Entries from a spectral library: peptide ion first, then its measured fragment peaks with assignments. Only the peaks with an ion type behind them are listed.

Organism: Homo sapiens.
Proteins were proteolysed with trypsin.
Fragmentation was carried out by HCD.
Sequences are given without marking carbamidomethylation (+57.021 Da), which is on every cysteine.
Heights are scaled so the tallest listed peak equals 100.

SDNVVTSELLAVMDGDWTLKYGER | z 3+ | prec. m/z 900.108
175.12	25	y1
203.07	21	b2
289.12	17	a3
300.12	10	int TSE-H2O
317.11	100	b3
318.13	19	int TSE
330.17	27	int SEL
356.22	12	int ELL
361.18	14	y3
388.18	44	a4
416.18	43	b4
431.21	22	int TSEL
498.22	11	b5-NH3
515.25	11	b5
524.24	34	y4
612.81	8	y10^2
652.34	11	y5
735.84	15	y12^2
765.43	16	y6
820.90	8	y14^2
866.48	20	y7
1052.55	41	y8
1224.61	36	y10
1339.63	34	y11
1470.67	54	y12
1471.67	59	y12+i
1569.74	32	y13
1640.77	34	y14
Confidence: secure